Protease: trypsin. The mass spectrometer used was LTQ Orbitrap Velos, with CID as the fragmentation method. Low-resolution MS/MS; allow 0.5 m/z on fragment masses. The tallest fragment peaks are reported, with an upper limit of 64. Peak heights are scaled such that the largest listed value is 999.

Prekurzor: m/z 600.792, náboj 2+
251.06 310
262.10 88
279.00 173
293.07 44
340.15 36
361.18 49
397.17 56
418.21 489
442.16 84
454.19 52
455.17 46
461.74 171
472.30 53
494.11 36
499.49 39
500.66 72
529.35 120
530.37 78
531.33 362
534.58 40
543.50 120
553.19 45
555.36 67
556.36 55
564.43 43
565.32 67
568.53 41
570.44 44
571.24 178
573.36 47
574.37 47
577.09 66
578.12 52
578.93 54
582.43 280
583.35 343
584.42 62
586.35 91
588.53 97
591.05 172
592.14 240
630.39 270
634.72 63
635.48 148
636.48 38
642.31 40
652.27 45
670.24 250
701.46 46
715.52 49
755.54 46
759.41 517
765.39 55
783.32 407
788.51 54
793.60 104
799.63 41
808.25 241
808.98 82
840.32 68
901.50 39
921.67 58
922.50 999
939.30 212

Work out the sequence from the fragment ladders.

Neutral precursor mass: 1199.569 Da, from m/z 600.792 at charge 2+.

For the y series, read from the C-terminus and start from water plus a proton (19.018):
y2 262.10: +243.08 = a gap, perhaps D + K/Q, or E + N, or G + W, or R + S
y3 361.18: +99.08 = V
y4 418.21: +57.03 = G
y5 531.33: +113.12 = L/I
y6 630.39: +99.06 = V
y7 759.41: +129.02 = E
y8 922.50: +163.09 = Y
MH+ exceeds the last y ion by 278.08, corresponding to a gap, perhaps D + Y, or F + M, or M + M(+15.99)

The b series goes from the N-terminus, and its starting value is a proton (1.007):
b2 279.00: +277.99 = a gap, perhaps D + Y, or F + M, or M + M(+15.99)
b3 442.16: +163.16 = Y
b4 571.24: +129.08 = E
b5 670.24: +99.00 = V
b6 783.32: +113.08 = L/I
b7 840.32: +57.00 = G
b8 939.30: +98.98 = V
Taking water and the last b ion from MH+ leaves 243.27 = a gap, perhaps D + K/Q, or E + N, or G + W, or R + S

Reading, N- to C-terminus: (277.99 Da)YEVLGV(243.08 Da) (unresolved stretches are given as masses). Each L may be isoleucine.

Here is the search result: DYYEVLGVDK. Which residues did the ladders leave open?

277.99 Da is DY, whose residues add up to 278.090.
243.08 Da is DK, whose residues add up to 243.122.
Peptide mass: 1199.571 Da (calculated).

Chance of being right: 99%
Annotated peaks: 922.50 = y8, 759.41 = y7, 418.21 = y4, 783.32 = b6, 531.33 = y5, 251.06 = a2, 630.39 = y6, 670.24 = b5, 939.30 = b8, 571.24 = b4, 279.00 = b2, 461.74 = y8^2+, 543.50 = y9^2+, 262.10 = y2, 442.16 = b3, 840.32 = b7, 765.39 = b6-18, 361.18 = y3, 652.27 = b5-18, 553.19 = b4-18